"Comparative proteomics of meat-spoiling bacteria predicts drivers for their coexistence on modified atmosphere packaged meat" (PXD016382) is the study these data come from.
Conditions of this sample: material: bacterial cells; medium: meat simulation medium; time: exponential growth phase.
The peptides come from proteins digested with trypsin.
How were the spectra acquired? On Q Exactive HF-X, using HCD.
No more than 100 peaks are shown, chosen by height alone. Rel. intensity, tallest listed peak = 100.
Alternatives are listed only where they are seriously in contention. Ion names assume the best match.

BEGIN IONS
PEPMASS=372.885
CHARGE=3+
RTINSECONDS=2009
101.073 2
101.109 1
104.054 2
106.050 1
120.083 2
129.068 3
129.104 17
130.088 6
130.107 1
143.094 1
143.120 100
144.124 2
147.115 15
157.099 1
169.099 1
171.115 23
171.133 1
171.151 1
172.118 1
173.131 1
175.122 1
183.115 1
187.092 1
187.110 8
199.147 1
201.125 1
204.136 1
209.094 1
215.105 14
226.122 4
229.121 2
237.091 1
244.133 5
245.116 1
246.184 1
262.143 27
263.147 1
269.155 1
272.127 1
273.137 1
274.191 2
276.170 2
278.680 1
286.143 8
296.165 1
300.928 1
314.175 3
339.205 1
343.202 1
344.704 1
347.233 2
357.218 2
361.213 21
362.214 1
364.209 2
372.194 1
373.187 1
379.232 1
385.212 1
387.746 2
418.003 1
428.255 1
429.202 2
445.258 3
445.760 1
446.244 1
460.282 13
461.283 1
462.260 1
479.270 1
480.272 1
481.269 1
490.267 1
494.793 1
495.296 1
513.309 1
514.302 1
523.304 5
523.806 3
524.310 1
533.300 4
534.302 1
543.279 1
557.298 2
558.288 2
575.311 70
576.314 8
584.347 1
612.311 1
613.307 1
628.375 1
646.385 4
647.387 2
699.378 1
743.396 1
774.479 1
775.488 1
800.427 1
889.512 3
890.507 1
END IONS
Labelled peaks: 147.12 -> y1+; 246.18 -> y2+; 347.23 -> y3+; 462.26 -> y4+; 533.30 -> y5+; 646.39 -> y6+; 774.48 -> y7+; 387.75 -> y7++; 889.51 -> y8+; 445.26 -> y8++; 494.79 -> y9++; 523.30 -> y10++; 129.07 -> b2+; 584.35 -> b6+; 129.10 -> y1-H2O+; 130.09 -> y1-NH3+; 628.38 -> y6-H2O+; 379.23 -> y7-NH3++; 514.30 -> y10-H2O++; 101.07 -> a2+; 101.11 -> imm K; 130.11 -> y1-H2O+ isotope; 445.76 -> y8++ isotope; 495.30 -> y9++ isotope; 523.81 -> y10++ isotope; 524.31 -> y10++ 2nd isotope; 534.30 -> y5+ isotope; 647.39 -> y6+ isotope; 775.49 -> y7+ isotope
Call: AGVDKLADTVK (90%)
PTMs: none
Backbone bonds with an ion: 10 of 10
Order not fixed by the main ion series: none